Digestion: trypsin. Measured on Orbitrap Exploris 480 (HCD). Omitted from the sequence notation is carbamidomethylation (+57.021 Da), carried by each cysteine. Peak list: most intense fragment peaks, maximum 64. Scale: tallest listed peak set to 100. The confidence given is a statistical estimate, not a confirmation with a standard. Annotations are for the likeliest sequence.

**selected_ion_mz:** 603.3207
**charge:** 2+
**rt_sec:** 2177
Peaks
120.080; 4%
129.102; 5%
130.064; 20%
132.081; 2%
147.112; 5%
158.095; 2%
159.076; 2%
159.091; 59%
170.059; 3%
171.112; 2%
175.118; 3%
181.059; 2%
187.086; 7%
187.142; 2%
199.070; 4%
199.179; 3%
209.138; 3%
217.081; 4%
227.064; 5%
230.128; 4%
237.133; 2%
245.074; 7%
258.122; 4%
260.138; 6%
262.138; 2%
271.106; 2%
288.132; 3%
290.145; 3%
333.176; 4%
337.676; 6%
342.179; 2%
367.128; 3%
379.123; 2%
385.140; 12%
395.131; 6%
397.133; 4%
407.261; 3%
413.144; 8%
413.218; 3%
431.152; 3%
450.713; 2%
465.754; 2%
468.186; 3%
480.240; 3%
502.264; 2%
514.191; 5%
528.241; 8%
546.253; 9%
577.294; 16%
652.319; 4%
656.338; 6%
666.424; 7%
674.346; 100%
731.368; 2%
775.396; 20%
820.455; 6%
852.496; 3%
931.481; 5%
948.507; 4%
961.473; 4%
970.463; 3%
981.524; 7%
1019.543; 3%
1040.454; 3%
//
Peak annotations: 147.11 -> y1+ +K; 407.26 -> y3+ +LF; 820.46 -> y8+; 948.51 -> y9+ +Q; 1019.54 -> y10+ +A; 258.12 -> b2+ +WA; 129.10 -> y1-H2O+; 931.48 -> y9-NH3+; 465.75 -> y9-H2O++; 230.13 -> a2+; 120.08 -> imm. F; 159.09 -> imm. W
Candidate: WAQGGAEVLFK
Confidence: 0.98
Other possibilities: none
Modifications: none
Molecular formula: C57H84N14O15
Calculated mass: 1204.6241 Da
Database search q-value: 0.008